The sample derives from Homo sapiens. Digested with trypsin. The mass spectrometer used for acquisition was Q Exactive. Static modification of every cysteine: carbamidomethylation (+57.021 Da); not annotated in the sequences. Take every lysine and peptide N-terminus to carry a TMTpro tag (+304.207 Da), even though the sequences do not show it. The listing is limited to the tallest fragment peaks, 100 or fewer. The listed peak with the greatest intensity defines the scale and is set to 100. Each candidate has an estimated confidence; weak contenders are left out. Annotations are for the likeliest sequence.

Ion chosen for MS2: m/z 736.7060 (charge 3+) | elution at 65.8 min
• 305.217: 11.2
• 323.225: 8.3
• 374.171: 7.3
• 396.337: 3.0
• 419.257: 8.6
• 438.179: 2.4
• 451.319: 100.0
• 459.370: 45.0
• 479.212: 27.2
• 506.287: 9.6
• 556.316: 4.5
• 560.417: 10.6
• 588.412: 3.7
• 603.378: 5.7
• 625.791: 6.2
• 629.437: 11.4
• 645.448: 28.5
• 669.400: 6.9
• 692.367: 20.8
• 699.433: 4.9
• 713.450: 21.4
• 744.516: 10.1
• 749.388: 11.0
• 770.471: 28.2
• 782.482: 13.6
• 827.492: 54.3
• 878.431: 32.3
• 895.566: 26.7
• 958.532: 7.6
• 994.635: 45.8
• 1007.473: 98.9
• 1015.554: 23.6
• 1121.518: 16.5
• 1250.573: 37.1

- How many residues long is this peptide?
  14 residues.

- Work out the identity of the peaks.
  y1 at 451.319, y3 at 713.450, y4 at 770.471, y5 at 827.492, y6 at 958.532, y7 at 1015.554, b1 at 419.257, b2 at 506.287, b3 at 692.367, b4 at 749.388, b5 at 878.431, b6 at 1007.473, b8 at 1250.573

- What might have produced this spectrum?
  NSWGEEWGMGGYVK (very strong)

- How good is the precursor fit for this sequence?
  Calculation gives m/z 736.7062, hence an error of -0.2 ppm.

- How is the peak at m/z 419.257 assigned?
  The signal at m/z 419.257 is annotated b1: the first residue (N), charge 1+.